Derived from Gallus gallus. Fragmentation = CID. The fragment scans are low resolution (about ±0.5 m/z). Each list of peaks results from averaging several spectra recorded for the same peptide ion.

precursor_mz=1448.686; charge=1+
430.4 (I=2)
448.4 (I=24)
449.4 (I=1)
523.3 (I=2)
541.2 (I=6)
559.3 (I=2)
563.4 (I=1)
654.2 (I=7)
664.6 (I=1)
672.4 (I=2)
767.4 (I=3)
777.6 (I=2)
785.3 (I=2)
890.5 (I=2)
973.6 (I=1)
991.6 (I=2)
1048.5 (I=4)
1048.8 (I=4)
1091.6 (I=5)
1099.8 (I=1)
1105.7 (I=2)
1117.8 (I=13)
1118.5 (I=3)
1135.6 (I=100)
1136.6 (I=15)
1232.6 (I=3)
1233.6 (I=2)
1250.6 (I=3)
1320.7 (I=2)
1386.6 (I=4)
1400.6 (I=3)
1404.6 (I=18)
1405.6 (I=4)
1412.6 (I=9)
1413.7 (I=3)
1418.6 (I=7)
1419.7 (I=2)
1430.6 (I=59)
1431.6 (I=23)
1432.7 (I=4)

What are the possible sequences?
1) Q(pyro)SDSGTLITDVSSR (0.99)

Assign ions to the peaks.
- y11+, 1135.6
- precursor-H2O+, 1430.6
- y4+, 448.4
- y11+ isotope, 1136.6
- y11-H2O+, 1117.8
- b7-H2O+, 654.2
- b6-H2O+, 541.2
- y10+, 1048.5
- y12+, 1250.6
- b8-H2O+, 767.4
- y8+, 890.5
- y4+ isotope, 449.4